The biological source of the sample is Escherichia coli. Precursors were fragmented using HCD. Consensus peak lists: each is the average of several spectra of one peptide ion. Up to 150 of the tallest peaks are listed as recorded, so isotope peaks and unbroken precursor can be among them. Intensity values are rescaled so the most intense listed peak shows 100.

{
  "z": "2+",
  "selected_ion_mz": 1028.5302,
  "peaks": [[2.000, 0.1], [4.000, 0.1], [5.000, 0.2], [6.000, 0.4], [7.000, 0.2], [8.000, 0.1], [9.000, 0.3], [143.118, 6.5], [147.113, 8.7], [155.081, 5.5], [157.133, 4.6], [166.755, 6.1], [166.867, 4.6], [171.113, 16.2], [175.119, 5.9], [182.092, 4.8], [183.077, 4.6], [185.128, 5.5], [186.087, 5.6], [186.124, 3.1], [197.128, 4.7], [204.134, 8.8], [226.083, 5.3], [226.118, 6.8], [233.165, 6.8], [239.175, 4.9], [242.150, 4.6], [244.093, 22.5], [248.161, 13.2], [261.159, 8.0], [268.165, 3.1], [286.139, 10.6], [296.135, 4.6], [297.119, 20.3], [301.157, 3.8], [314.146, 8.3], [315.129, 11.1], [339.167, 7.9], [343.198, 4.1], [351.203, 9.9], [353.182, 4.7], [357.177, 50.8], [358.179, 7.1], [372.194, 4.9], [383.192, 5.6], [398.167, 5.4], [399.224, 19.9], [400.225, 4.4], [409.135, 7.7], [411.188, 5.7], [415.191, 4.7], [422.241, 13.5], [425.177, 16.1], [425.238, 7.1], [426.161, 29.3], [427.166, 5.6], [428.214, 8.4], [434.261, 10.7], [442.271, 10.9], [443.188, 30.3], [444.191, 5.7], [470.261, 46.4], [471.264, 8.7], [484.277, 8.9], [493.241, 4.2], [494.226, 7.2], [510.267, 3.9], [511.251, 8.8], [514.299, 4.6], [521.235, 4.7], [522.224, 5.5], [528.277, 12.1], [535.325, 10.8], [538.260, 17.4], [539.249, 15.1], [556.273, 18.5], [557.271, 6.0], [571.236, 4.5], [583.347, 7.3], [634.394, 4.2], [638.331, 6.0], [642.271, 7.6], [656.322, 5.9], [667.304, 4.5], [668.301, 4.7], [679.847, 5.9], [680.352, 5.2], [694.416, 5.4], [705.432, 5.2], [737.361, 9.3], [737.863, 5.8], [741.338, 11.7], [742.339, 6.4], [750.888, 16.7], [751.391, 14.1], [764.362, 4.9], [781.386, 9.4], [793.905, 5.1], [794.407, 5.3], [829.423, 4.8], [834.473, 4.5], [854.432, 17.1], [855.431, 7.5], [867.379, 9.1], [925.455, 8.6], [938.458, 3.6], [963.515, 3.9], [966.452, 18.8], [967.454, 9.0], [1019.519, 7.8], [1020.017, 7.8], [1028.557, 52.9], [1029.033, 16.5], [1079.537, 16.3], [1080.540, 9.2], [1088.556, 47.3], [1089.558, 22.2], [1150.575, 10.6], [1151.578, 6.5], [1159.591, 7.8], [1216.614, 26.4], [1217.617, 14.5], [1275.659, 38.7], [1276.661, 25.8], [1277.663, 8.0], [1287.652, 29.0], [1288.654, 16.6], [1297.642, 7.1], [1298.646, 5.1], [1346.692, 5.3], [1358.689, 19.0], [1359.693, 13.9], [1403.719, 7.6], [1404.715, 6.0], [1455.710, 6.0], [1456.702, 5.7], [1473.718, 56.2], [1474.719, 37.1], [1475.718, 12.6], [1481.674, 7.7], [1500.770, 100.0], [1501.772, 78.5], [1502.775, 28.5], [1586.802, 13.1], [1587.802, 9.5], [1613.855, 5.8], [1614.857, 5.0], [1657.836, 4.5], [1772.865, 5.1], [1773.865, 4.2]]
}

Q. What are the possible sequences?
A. {"VAIDAIN(deam)AAGAPHC(cam)FLSVTK": 0.99}

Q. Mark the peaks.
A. 1473.718 -> y14 | 1088.556 -> y9 | 470.261 -> b5 | 1474.719 -> y14 iso1 | 1287.652 -> y12 | 1216.614 -> y11 | 1089.558 -> y9 iso1 | 399.224 -> b4 | 1358.689 -> y13 | 1288.654 -> y12 iso1 | 171.113 -> b2 | 1217.617 -> y11 iso1 | 1359.693 -> y13 iso1 | 248.161 -> y2 | 1586.802 -> y15 | 1475.718 -> y14 iso2 | 315.129 -> int(N(deam)AAG) | 442.271 -> a5 | 434.261 -> y4 | 1587.802 -> y15 iso1 | 737.361 -> y14^2 | 147.113 -> y1 | 471.264 -> b5 iso1 | 1020.017 -> parent-18^2 iso1 | 1019.519 -> parent-18^2 | 1159.591 -> y10 | 583.347 -> b6 | 226.118 -> int(GAP) | 143.118 -> a2 | 742.339 -> int(PHC(cam)FLS) | 1455.710 -> y14-18 | 679.847 -> y13^2 | 737.863 -> y14^2 iso1 | 1456.702 -> y14-18 iso1 | 694.416 -> y6 | 794.407 -> y15^2 iso1 | 680.352 -> y13^2 iso1 | 1772.865 -> y17 | 793.905 -> y15^2 | 829.423 -> y16^2 | 1657.836 -> y16 | 400.225 -> b4 iso1 | 1773.865 -> y17 iso1
Looks chimeric with: QANELPGAPSQEEAVIAFGK/2 at m/z 1028.52, with 204.134 -> y2 | 314.146 -> b3 | 351.203 -> y3 | 422.241 -> y4 | 443.188 -> b4 | 535.325 -> y5 | 556.273 -> b5 | 634.394 -> y6 | 705.432 -> y7 | 781.386 -> b8 | 834.473 -> y8 | 963.515 -> y9 | 1275.659 -> y12 | 1346.692 -> y13 | 1403.719 -> y14 | 1500.770 -> y15 | 1613.855 -> y16